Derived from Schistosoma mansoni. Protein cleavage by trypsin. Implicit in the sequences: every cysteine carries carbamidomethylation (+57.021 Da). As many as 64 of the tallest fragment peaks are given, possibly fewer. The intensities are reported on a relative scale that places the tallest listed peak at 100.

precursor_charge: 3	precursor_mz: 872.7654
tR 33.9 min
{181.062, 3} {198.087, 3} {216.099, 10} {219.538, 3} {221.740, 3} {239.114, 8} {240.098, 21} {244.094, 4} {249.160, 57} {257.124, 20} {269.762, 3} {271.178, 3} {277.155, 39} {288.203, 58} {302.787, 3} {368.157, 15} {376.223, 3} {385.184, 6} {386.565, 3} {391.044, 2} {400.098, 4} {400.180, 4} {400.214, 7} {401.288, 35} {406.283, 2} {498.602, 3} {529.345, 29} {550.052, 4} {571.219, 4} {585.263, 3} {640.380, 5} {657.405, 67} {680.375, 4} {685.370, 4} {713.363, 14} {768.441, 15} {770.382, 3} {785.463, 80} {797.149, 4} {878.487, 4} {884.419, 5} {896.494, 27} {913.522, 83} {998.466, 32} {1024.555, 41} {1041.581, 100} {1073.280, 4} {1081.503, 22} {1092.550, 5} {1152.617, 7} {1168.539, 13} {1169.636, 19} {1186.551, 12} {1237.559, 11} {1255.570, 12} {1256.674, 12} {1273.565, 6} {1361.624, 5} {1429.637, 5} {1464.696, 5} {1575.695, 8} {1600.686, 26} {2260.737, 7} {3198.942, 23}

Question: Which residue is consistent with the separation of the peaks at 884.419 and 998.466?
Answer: Taking the difference yields 114.047, in agreement with asparagine (N), residue mass 114.043.

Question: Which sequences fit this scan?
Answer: YLVAEHGNNTSSSSQQQQQQILR
P(correct): 99%

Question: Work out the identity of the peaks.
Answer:
- 288.203: y2
- 401.288: y3
- 529.345: y4
- 657.405: y5
- 785.463: y6
- 913.522: y7
- 1041.581: y8
- 1169.636: y9
- 1256.674: y10
- 277.155: b2
- 376.223: b3
- 713.363: b6
- 770.382: b7
- 884.419: b8
- 998.466: b9
- 1186.551: b11
- 1575.695: b15
- 271.178: y2-NH3
- 640.380: y5-NH3
- 768.441: y6-NH3
- 896.494: y7-NH3
- 1024.555: y8-NH3
- 1152.617: y9-NH3
- 1081.503: b10-H2O
- 1168.539: b11-H2O
- 585.263: b11-NH3^2
- 1255.570: b12-H2O
- 1429.637: b14-H2O
- 249.160: a2
- 685.370: a6
- 198.087: internal NT-H2O
- 216.099: internal NT
- 257.124: internal QQ
- 385.184: internal QQQ

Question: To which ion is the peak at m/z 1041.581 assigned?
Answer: m/z 1041.581 is due to y8, that is, the last 8 residues (QQQQQILR), charge 1+.